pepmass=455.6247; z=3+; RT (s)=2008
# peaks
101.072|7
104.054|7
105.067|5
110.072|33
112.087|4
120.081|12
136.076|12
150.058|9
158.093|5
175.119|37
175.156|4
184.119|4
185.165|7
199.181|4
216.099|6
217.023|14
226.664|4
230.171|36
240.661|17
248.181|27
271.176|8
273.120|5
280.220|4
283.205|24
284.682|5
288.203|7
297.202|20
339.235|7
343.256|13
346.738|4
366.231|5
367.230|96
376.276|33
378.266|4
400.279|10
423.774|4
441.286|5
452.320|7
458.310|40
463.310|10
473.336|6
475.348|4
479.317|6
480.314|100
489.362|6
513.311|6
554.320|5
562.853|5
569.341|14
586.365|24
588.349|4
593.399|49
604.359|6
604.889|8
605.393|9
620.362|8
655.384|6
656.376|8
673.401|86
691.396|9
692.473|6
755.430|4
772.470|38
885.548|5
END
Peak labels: 175.119 = y1, 288.203 = y2, 458.310 = y4, 586.365 = y5, 673.401 = y6, 772.470 = y7, 885.548 = y8, 367.230 = b1, 184.119 = b1++, 480.314 = b2, 240.661 = b2++, 593.399 = b3, 297.202 = b3++, 692.473 = b4, 346.738 = b4++, 158.093 = y1-NH3, 271.176 = y2-NH3, 441.286 = y4-NH3, 569.341 = y5-NH3, 655.384 = y6-H2O, 656.376 = y6-NH3, 339.235 = a1, 452.320 = a2, 216.099 = SQ internal, 273.120 = SQG internal, 101.072 = Imm-Q, 110.072 = Imm-H, 112.087 = Imm-R-NH3, 230.171 = whole tag
Putative peptide: [TMT6plex]-HILVSQGLIR (confidence 0.99)
Modifications: a TMT 6/10/11-plex tag on the N-terminus
Elemental formula: C59[13C]4H110N17[15N]O15
Share of listed intensity explained: 70%
Bond coverage: 8 of 9
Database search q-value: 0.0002
From protein: E3 ubiquitin-protein ligase UBR4 (Ubr4, Q2TL32)
Protein positions: 3909-3918
Protein's organism: Rattus norvegicus
Observed mass: 1363.852 Da
Stretches of unproven order: G7-L8

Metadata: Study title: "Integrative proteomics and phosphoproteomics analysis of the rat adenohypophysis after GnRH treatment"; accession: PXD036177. The sample was prepared from Rattus norvegicus. Experimental condition: material: adenohypophysis; multiplexed conditions: negative control and GnRH (gonadorelin) treated. The protease here was trypsin. Which instrument and fragmentation? Q Exactive HF and HCD.